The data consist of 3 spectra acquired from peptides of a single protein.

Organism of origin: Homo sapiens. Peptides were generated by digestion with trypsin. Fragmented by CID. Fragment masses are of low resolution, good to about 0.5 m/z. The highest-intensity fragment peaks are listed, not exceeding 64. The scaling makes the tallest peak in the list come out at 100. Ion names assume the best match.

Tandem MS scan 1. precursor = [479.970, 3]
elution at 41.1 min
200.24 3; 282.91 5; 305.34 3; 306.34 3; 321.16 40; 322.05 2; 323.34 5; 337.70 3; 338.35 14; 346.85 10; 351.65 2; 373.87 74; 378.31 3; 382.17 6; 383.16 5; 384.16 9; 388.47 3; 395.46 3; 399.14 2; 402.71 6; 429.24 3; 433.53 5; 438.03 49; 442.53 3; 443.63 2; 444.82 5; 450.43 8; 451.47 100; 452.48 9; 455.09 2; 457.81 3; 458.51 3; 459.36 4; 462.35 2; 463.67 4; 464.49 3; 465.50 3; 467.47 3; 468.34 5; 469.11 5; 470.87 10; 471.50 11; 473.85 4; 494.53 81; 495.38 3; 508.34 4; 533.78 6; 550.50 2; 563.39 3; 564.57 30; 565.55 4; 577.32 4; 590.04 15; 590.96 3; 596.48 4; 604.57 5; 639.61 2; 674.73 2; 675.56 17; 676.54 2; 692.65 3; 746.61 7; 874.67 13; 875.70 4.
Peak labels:
| m/z | ion |
|---|---|
| 451.47 | y1 |
| 564.57 | y2 |
| 692.65 | y3 |
| 346.85 | y3++ |
| 604.57 | b3 |
| 675.56 | b4 |
| 338.35 | b4++ |
| 746.61 | b5 |
| 373.87 | b5++ |
| 874.67 | b6 |
| 438.03 | b6++ |
| 494.53 | b7++ |
| 452.48 | y1 isotope |
| 565.55 | y2 isotope |
| 676.54 | b4 isotope |
| 875.70 | b6 isotope |
Suggested sequence: [TMTpro]-GLEAAQIK[TMTpro] (confidence 95%)

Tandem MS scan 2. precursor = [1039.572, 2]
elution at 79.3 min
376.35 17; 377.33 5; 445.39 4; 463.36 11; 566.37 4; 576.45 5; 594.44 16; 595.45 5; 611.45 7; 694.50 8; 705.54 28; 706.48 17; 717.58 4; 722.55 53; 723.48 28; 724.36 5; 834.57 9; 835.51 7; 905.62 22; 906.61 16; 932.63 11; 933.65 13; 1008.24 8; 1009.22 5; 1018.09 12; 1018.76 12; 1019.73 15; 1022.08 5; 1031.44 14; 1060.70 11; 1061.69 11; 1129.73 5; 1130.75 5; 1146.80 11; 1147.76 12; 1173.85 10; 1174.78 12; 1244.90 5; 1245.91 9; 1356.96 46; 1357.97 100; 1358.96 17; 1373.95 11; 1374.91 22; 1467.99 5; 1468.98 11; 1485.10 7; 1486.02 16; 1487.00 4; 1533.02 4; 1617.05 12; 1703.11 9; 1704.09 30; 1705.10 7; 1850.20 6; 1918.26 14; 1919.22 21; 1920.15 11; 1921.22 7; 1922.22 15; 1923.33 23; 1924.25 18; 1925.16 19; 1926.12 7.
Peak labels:
| m/z | ion |
|---|---|
| 377.33 | y3 |
| 705.54 | y7 |
| 834.57 | y8 |
| 905.62 | y9 |
| 1018.76 | y10 |
| 1146.80 | y11 |
| 1356.96 | y13 |
| 1485.10 | y14 |
| 1703.11 | y16 |
| 376.35 | b1 |
| 463.36 | b2 |
| 594.44 | b3 |
| 722.55 | b4 |
| 932.63 | b6 |
| 1060.70 | b7 |
| 1173.85 | b8 |
| 1244.90 | b9 |
| 1373.95 | b10 |
| 1129.73 | y11-NH3 |
| 1467.99 | y14-NH3 |
| 445.39 | b2-H2O |
| 576.45 | b3-H2O |
| 566.37 | a3 |
| 694.50 | a4 |
| 595.45 | b3 isotope |
| 723.48 | b4 isotope |
| 906.61 | y9 isotope |
Suggested sequence: [TMTpro]-ASMQPIQIAEGTGITTR (confidence 99%)

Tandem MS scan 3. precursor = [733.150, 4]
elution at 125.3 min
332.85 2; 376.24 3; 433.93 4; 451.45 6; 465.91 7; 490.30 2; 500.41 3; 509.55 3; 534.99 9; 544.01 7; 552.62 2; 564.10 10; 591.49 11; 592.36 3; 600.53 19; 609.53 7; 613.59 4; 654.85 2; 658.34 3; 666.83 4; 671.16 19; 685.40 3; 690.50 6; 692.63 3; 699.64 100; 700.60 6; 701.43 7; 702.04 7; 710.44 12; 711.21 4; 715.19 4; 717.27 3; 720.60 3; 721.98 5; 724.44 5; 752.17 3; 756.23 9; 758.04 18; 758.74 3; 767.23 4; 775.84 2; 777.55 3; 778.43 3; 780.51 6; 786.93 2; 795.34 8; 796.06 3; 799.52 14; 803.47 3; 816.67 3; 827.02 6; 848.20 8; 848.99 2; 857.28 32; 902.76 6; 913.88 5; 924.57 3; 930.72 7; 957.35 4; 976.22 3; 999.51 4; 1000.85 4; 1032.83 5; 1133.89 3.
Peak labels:
| m/z | ion |
|---|---|
| 451.45 | y1 |
| 564.10 | y7++ |
| 671.16 | y9++ |
| 699.64 | y10++ |
| 756.23 | y11++ |
| 799.52 | y12++ |
| 857.28 | y13++ |
| 591.49 | b3 |
| 930.72 | b6 |
| 710.44 | b11++ |
| 758.04 | b12-H2O++ |
| 592.36 | b3 isotope |
Suggested sequence: [TMTpro]-SQAPLESSLDSLGDVFLDSGRK[TMTpro] (confidence 99%)

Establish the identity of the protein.
Nuclear mitotic apparatus protein 1 (NUMA1, Q14980).